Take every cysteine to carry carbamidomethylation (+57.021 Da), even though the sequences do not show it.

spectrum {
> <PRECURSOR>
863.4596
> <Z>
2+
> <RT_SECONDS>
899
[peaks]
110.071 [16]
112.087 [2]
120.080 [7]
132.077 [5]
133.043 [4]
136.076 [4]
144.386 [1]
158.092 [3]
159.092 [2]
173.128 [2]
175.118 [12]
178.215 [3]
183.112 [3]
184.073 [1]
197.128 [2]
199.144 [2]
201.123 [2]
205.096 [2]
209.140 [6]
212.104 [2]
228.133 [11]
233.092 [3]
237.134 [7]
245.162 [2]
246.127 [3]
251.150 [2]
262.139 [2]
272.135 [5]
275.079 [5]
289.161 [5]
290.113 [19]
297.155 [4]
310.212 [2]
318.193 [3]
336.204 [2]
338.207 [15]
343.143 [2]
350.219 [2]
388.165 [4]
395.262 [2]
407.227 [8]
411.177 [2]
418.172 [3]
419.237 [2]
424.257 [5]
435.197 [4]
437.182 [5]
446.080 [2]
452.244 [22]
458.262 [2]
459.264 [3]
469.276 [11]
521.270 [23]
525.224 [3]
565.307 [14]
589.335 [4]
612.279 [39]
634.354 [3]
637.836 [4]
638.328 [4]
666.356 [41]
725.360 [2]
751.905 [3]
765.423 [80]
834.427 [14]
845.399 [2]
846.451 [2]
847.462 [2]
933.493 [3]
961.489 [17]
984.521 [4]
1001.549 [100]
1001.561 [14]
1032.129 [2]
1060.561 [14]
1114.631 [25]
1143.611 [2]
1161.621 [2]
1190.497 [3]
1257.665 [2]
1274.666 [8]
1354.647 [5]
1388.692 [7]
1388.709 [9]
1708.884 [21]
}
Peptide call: [-17.0265]-QLLNCLHVVTLYNR
Certainty: 0.99
Chemical formula: C77H124N22O21S
Calculated monoisotopic mass: 1724.9032 Da
Precursor error: +0.8 ppm
Bonds covered: 9 of 13
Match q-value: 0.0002
Precursor neutral mass: 1724.905 Da
Order taken from the database: Q1-L3, H7-V8, L11-Y12
Fragment ions:
* 175.118 = y1
* 289.161 = y2
* 565.307 = y4
* 666.356 = y5
* 765.423 = y6
* 1001.549 = y8
* 1114.631 = y9
* 1274.666 = y10
* 637.836 = y10++
* 1388.709 = y11
* 338.207 = b3
* 452.244 = b4
* 612.279 = b5
* 725.360 = b6
* 961.489 = b8
* 1060.561 = b9
* 158.092 = y1-NH3
* 272.135 = y2-NH3
* 435.197 = y3-NH3
* 847.462 = y7-NH3
* 984.521 = y8-NH3
* 845.399 = b7-NH3
* 1257.665 = b11-NH3
* 197.128 = a2
* 310.212 = a3
* 424.257 = a4
* 933.493 = a8
* 173.128 = int VT-CO
* 183.112 = int VT-H2O
* 199.144 = int VV
* 201.123 = int VT
* 209.140 = int HV-CO
* 228.133 = int LN
* 237.134 = int HV
* 251.150 = int LH
* 275.079 = int NC
* 336.204 = int HVV
* 350.219 = int LHV
* 388.165 = int LNC
* 411.177 = int CLH
* 525.224 = int NCLH
* 110.071 = immonium H
* 112.087 = immonium R-NH3
* 133.043 = immonium C(cam)
* 136.076 = immonium Y

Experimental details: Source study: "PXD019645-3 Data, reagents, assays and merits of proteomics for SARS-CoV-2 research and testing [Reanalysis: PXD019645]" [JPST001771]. Sample details: material: cells. The protease used was trypsin. MS/MS acquired on Orbitrap Fusion Lumos.